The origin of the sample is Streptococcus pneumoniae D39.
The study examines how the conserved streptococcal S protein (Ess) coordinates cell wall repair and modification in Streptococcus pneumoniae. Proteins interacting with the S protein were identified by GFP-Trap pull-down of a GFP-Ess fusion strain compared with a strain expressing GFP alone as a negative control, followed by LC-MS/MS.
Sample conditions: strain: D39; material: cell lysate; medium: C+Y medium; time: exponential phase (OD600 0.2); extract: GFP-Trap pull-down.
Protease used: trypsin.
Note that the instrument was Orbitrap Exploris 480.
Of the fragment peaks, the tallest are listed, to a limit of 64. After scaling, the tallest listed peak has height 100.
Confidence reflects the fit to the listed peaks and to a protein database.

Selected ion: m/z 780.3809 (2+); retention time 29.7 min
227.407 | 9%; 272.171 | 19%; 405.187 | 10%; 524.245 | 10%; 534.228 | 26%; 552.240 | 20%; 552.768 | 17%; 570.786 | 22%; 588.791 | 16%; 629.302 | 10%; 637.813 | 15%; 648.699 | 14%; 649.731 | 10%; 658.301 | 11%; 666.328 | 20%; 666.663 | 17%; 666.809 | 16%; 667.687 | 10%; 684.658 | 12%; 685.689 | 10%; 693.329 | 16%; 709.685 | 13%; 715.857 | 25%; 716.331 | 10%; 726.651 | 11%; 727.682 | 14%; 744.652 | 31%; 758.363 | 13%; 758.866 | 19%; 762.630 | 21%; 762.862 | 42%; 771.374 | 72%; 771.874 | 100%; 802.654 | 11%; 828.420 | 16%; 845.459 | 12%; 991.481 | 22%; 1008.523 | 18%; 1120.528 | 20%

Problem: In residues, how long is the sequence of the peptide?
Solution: Peptide length = 14 residues.

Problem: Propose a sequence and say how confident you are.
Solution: EVGHEYGTTTGRPR
Confidence in the match: confident

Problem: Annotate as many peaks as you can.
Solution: 272.171 y2, 405.187 b4-H2O, 524.245 a5, 534.228 b5-H2O, 552.240 b5, 629.302 y11-NH3^2+, 637.813 y11^2+, 666.328 y12^2+, 693.329 b13^2+, 715.857 y13^2+, 771.374 precursor-H2O^2+, 771.874 precursor-NH3^2+, 828.420 y8-NH3, 845.459 y8, 991.481 y9-NH3, 1008.523 y9, 1120.528 y10-NH3

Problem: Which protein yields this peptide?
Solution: Adenylosuccinate synthetase (purA, Q04N48), residues 291 to 304.

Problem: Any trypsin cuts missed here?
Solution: Missed cleavages: none.